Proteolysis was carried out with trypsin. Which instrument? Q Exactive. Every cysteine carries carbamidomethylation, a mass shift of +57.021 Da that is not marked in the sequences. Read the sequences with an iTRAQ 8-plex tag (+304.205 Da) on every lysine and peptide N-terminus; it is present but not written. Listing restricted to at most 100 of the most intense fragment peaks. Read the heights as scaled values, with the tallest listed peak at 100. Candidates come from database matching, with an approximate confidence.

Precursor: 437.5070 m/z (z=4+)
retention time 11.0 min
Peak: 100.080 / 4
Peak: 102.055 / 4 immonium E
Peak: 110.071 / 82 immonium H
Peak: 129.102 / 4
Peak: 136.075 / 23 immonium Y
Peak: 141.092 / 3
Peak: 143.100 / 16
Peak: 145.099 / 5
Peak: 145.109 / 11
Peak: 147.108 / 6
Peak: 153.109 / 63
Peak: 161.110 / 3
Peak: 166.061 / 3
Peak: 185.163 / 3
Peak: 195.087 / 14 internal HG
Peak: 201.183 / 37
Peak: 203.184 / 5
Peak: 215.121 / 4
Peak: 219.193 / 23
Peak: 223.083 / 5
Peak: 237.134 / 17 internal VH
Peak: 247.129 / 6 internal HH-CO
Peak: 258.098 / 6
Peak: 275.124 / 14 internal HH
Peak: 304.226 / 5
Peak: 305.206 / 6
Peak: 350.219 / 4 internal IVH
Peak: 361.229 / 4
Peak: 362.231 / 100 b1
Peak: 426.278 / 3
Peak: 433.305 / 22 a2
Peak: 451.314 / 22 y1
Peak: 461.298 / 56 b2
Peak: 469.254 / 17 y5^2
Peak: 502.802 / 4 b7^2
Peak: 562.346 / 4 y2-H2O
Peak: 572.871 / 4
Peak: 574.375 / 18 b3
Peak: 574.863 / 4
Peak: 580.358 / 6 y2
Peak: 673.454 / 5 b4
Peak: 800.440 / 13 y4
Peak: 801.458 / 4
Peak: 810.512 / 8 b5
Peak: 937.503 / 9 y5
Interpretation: GVIVHHGYEK
How sure: confident
Mods: only the fixed ones; Molecular formula: C66[13C]14H127N21[15N]2O20; Calculated monoisotopic mass: 1746.0038 Da; Precursor error: -2.8 ppm; Cleavages seen: 9 of 9; Taxon: Ctenopharyngodon idella; Measured neutral mass: 1745.999 Da; Residues the ladder does not order: none